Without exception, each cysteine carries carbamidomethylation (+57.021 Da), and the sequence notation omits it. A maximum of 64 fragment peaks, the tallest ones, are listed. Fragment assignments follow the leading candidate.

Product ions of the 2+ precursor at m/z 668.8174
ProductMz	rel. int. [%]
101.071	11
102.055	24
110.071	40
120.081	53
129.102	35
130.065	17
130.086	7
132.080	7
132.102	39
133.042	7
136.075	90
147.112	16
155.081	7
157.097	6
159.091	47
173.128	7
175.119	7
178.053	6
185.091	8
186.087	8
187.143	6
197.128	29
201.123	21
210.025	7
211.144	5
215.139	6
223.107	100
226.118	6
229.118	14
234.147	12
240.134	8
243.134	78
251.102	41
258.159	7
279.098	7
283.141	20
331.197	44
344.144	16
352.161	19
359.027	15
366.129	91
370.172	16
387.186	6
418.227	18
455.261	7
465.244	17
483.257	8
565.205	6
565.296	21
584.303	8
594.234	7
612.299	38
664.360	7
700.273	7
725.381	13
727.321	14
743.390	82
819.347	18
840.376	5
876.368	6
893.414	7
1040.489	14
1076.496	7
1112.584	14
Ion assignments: 132.102 = y1, 743.390 = y8, 251.102 = b2, 366.129 = b3, 594.234 = b5, 819.347 = b8, 876.368 = b9, 1076.496 = b11, 243.134 = y2-H2O, 725.381 = y8-H2O, 223.107 = a2, 155.081 = internal PG, 173.128 = internal SL-CO, 186.087 = internal GAG, 201.123 = internal SL, 226.118 = internal PGA, 229.118 = internal DL, 279.098 = internal YD, 283.141 = internal PGAG, 344.144 = internal DLD, 370.172 = internal PGAGS, 387.186 = internal GSLE, 483.257 = internal PGAGSL, 102.055 = Imm-E, 136.075 = Imm-Y
Putative peptide: SYDLDPGAGSLEI - 0.99
Mods: none | Chemical formula: C58H89N13O23 | Intensity explained: 55% | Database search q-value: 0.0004 | Organism: Homo sapiens

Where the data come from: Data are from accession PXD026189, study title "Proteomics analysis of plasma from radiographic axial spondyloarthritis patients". Biological source: Homo sapiens. Recorded for this sample: material: depleted plasma; treatment: adalimumab; clinical group: axial spondyloarthritis, responder. enzyme=trypsin. Instrument for these spectra: Q Exactive HF.